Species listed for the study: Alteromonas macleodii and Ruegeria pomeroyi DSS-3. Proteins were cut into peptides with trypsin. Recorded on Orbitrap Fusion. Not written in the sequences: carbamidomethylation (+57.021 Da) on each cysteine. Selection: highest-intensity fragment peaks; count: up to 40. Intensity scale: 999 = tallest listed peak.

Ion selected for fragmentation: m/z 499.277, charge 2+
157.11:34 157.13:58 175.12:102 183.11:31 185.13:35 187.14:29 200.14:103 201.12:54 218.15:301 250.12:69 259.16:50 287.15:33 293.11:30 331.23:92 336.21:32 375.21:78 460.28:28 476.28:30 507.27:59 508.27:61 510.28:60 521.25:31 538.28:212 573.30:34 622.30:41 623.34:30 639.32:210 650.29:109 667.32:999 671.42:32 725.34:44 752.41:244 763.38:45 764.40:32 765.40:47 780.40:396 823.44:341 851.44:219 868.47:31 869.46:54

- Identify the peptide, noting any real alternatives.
  * RFAYELAK, 99%

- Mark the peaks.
  m/z 667.32: b5
m/z 780.40: b6
m/z 823.44: a7
m/z 218.15: y2
m/z 752.41: a6
m/z 851.44: b7
m/z 538.28: b4
m/z 639.32: a5
m/z 650.29: b5-NH3
m/z 200.14: y2-H2O
m/z 331.23: y3
m/z 375.21: b3
m/z 510.28: a4
m/z 157.13: int. LA-CO
m/z 201.12: y2-NH3
m/z 763.38: b6-NH3
m/z 185.13: int. LA
m/z 287.15: b2-NH3
m/z 521.25: b4-NH3
m/z 623.34: y5
m/z 293.11: int. YE
m/z 460.28: y4

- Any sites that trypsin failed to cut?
  Yes, 1: after R1.

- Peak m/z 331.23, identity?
  Ion y3 is the peak at m/z 331.23: the last 3 residues (LAK), charge 1+.